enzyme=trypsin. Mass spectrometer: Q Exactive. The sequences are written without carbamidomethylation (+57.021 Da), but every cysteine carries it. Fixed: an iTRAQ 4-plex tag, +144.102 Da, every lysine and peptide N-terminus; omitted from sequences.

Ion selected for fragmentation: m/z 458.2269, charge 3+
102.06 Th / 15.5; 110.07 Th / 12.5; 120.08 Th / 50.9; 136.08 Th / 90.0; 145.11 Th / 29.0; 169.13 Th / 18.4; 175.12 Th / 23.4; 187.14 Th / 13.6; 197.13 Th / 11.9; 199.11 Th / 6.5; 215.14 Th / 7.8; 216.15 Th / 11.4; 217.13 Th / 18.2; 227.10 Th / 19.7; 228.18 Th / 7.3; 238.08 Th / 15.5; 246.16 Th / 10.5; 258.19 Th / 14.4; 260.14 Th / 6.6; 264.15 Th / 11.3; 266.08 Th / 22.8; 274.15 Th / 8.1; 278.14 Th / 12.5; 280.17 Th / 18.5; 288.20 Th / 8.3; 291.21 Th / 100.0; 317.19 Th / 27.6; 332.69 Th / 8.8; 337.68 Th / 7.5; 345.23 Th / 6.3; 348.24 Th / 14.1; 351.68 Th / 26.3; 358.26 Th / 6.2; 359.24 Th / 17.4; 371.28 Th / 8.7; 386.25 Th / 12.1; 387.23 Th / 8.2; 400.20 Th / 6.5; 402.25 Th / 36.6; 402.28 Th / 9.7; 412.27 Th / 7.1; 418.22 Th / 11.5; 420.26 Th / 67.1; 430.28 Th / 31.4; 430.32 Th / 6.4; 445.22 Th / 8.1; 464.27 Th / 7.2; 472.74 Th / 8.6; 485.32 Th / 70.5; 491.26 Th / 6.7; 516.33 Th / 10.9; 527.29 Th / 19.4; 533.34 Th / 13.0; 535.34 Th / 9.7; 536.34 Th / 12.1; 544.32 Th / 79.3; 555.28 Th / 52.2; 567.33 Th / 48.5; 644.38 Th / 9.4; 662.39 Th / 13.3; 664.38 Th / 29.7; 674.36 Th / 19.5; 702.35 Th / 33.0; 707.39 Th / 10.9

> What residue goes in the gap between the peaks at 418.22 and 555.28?
The gap comes to 137.06. The residue that fits is histidine (H), residue mass 137.06.

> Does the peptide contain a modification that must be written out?
No, nothing to report.

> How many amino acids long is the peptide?
10 amino acid residues.

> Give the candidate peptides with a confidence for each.
#1 LCHFPVTEEP [probable, 95%]

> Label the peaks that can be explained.
102.06 = immonium E, 110.07 = immonium H, 120.08 = immonium F, 145.11 = intact tag, 227.10 = y2-H2O, 258.19 = b1, 278.14 = b3²⁺, 351.68 = b4²⁺, 400.20 = b5²⁺, 418.22 = b2, 491.26 = b7-H2O²⁺, 527.29 = a3, 555.28 = b3, 674.36 = a4, 702.35 = b4